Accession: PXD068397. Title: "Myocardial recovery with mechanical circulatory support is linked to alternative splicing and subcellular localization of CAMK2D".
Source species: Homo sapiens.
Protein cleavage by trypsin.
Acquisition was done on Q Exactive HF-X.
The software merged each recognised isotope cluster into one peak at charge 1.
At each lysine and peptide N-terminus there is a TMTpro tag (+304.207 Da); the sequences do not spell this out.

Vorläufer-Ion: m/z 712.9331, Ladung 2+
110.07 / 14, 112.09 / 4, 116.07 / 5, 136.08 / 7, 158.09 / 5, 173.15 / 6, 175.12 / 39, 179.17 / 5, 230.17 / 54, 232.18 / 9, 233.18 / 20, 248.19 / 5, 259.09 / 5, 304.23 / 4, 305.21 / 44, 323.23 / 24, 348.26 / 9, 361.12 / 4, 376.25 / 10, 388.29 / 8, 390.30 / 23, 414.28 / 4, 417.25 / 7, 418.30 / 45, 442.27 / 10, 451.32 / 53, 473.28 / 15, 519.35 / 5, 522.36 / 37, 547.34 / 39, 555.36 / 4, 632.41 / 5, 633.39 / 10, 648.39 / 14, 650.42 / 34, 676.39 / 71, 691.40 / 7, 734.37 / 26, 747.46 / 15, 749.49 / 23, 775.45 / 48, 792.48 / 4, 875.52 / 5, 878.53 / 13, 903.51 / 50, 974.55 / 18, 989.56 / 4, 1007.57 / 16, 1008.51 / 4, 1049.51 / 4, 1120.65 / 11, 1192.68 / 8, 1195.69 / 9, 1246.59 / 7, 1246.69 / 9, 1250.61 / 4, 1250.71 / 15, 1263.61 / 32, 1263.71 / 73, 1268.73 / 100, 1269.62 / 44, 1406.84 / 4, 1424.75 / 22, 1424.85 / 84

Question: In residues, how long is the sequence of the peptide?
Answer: A total of 7 residues.

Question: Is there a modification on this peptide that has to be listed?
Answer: Negative.

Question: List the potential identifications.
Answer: LEEVQAK - 99%

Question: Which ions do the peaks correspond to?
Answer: 305.21 = intact tag, 390.30 = a1, 418.30 = b1, 451.32 = y1, 519.35 = a2, 522.36 = y2, 547.34 = b2, 632.41 = y3-H2O, 633.39 = y3-NH3, 648.39 = a3, 650.42 = y3, 676.39 = b3, 747.46 = a4, 749.49 = y4, 775.45 = b4, 875.52 = a5, 878.53 = y5, 903.51 = b5, 974.55 = b6, 989.56 = y6-H2O, 1007.57 = y6

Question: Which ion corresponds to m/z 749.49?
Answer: At m/z 749.49 the ion is y4, which denotes the last 4 residues (VQAK), charge 1+.